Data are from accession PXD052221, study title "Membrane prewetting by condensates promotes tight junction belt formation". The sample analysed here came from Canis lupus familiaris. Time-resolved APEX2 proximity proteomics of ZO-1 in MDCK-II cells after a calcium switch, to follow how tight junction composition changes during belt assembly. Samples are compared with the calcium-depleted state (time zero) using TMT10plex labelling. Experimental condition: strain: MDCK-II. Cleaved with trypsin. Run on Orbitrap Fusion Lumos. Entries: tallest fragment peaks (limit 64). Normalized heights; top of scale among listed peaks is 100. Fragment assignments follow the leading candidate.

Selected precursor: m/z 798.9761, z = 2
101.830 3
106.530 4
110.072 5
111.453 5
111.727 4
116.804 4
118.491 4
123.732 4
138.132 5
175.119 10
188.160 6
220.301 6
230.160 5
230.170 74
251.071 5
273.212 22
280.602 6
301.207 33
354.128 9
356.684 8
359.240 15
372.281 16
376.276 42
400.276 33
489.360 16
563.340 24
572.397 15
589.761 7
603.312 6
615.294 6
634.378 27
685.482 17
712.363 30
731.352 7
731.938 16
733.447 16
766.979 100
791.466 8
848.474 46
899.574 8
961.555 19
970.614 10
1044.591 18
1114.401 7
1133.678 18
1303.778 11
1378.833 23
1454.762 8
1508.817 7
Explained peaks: whole tag = 230.170; a1 = 273.212; b1 = 301.207; a2 = 372.281; y1 = 376.276; b2 = 400.276; y2 = 489.360; b3 = 563.340; y3-CH4SO = 572.397; b4 = 634.378; y4-CH4SO = 685.482; b5 = 733.447; p-CH4SO^2 = 766.979; b6 = 848.474; y6-CH4SO = 899.574; b7 = 961.555; y7-CH4SO = 970.614; b8-CH4SO = 1044.591; y8-CH4SO = 1133.678
Matches:
1. [+229.1629]-AVYAVDLM[+15.9949]LK[+229.1629]: firm
Modified residues: a TMT 6/10/11-plex tag on the N-terminus, oxidation on M8 and a TMT 6/10/11-plex tag on K10 | Chemical formula: C68[13C]8H127N13[15N]2O19S | Calculated mass: 1595.9362 Da | Bond coverage: 9 of 9 | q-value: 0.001 | Observed mass: 1595.938 Da | Order not shown by the fragments: none